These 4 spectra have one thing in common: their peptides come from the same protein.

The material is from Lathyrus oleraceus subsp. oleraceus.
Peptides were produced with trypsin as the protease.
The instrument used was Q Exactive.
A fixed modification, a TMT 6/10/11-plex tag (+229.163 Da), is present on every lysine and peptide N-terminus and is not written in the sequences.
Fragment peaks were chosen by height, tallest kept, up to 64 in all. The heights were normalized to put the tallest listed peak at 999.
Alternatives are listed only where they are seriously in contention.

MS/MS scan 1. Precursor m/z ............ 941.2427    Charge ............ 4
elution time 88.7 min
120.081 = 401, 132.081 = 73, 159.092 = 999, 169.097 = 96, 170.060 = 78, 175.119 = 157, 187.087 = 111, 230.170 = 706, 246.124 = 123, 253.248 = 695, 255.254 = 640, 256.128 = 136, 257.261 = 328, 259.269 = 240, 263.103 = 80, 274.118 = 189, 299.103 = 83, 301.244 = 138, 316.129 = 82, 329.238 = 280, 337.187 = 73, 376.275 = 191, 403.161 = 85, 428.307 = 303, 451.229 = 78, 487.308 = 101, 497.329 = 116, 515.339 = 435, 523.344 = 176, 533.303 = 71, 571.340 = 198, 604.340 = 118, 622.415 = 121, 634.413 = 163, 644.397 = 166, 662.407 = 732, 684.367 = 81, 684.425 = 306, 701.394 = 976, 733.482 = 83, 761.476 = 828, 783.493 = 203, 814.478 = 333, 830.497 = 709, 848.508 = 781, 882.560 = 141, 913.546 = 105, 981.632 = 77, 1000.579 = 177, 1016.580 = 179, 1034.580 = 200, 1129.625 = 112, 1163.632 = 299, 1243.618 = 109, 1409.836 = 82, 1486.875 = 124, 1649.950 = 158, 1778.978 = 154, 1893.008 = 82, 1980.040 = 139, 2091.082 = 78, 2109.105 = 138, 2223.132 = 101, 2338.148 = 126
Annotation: 175.119 y1, 533.303 y5, 604.340 y6, 701.394 y7, 814.478 y8, 913.546 y9, 1000.579 y10, 1129.625 y11, 1486.875 y12, 1649.950 y13, 1778.978 y14, 2109.105 y17, 1243.618 y20^2+, 329.238 b1, 428.307 b2, 515.339 b3, 662.407 b4, 761.476 b5, 848.508 b6, 1034.580 b7, 1163.632 b8, 684.367 y7-NH3, 2091.082 y17-H2O, 497.329 b3-H2O, 644.397 b4-H2O, 830.497 b6-H2O, 1016.580 b7-H2O, 301.244 a1, 634.413 a4, 733.482 a5, 169.097 PA internal, 246.124 SW-CO internal, 256.128 PAS internal, 263.103 FD internal, 274.118 SW internal, 316.129 WE internal, 403.161 SWE internal, 487.308 KE internal, 120.081 imm(F), 159.092 imm(W), 230.170 whole tag
Interpretation: VVSFVSWELFDDQSDEYKESVLPASVTAR
How sure: very high

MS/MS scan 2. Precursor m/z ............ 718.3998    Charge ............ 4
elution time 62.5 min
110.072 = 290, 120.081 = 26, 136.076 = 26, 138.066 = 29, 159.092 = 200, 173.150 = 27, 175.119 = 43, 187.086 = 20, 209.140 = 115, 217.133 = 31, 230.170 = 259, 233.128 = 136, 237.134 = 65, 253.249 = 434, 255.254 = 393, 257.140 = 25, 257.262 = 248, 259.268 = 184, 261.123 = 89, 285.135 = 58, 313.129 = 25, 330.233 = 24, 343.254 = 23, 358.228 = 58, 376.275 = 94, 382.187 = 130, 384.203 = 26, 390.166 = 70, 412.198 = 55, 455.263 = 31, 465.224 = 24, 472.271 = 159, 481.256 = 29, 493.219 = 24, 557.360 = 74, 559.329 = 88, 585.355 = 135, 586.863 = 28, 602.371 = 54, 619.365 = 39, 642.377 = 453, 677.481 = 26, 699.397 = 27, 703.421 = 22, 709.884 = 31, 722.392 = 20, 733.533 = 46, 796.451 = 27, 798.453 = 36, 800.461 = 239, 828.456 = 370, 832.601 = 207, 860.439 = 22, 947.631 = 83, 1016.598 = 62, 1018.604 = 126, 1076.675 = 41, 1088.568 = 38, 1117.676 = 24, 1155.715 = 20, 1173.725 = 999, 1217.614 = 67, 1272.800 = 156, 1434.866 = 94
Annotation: 376.275 y1, 733.533 y2, 832.601 y3, 947.631 y4, 1076.675 y5, 1173.725 y6, 1272.800 y7, 358.228 b1, 472.271 b2, 585.355 b3, 642.377 b4, 828.456 b5, 1088.568 b7, 1217.614 b8, 1155.715 y6-H2O, 330.233 a1, 557.360 a3, 800.461 a5, 209.140 HV-CO internal, 233.128 PY-CO internal, 237.134 HV internal, 257.140 FH-CO internal, 261.123 PY internal, 285.135 FH internal, 382.187 PFH internal, 384.203 FHV internal, 390.166 PYE internal, 481.256 PFHV internal, 798.453 PEDVK internal, 110.072 imm(H), 120.081 imm(F), 136.076 imm(Y), 159.092 imm(W), 230.170 whole tag
Interpretation: QNLGWPYEPFHVPEDVKK
How sure: very high

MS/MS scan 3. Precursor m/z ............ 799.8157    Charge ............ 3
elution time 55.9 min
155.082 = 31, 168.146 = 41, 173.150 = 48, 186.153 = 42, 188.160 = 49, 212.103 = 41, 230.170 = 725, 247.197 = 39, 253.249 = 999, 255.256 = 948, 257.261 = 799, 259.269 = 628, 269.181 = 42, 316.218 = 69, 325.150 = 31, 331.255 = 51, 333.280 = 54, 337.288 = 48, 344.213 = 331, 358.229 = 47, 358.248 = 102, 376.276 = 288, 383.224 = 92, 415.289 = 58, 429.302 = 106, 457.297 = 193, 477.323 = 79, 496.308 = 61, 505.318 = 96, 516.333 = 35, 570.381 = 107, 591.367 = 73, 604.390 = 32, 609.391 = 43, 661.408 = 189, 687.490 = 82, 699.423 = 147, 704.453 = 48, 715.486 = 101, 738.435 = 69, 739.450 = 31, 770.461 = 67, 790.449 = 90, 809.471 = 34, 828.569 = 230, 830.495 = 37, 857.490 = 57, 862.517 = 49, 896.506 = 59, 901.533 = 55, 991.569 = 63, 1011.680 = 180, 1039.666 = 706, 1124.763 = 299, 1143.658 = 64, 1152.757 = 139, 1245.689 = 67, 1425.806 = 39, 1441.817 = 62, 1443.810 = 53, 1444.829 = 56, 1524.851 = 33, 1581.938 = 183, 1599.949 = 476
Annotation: 376.276 y1, 505.318 y2, 604.390 y3, 661.408 y4, 790.449 y5, 1245.689 y10, 358.229 b1, 715.486 b2, 358.248 b2^2+, 828.569 b3, 1039.666 b5, 1152.757 b6, 687.490 a2, 230.170 whole tag
Interpretation: QKLPNLPGTSIEGVEK
How sure: very high

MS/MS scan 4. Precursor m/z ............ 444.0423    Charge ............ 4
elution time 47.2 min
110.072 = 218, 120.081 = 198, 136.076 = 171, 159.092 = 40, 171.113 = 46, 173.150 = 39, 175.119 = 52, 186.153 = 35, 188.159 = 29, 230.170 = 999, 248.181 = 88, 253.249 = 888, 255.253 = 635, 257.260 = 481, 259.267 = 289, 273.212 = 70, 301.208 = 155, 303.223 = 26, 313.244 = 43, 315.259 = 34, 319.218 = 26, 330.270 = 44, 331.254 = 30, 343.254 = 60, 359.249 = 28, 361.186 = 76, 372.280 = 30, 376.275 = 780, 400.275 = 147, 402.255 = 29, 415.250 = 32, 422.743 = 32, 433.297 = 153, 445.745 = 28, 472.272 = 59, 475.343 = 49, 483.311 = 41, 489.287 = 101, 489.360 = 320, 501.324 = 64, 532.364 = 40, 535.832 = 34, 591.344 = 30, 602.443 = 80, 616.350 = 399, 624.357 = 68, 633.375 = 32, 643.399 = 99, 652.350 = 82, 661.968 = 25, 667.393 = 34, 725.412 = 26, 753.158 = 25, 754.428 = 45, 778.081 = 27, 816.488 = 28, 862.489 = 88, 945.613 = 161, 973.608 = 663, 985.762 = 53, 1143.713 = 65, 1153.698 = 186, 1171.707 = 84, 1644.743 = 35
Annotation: 376.275 y1, 489.360 y2, 602.443 y3, 301.208 b1, 400.275 b2, 501.324 b3, 616.350 b4, 973.608 b5, 535.832 b6^2+, 1171.707 b7, 359.249 y1-NH3, 483.311 b3-H2O, 1153.698 b7-H2O, 273.212 a1, 372.280 a2, 945.613 a5, 1143.713 a7, 230.170 whole tag
Interpretation: AVTDKPTLIK
How sure: very high

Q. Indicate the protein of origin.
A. transketolase (KIW84_066448, A0A9D4WI64, Pisum sativum).

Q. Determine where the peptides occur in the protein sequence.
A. AVTDKPTLIK (307-316), QNLGWPYEPFHVPEDVKK (349-366), QKLPNLPGTSIEGVEK (594-609), VVSFVSWELFDDQSDEYKESVLPASVTAR (653-681).

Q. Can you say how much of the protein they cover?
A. Together they cover 73 out of 739 residues (10%).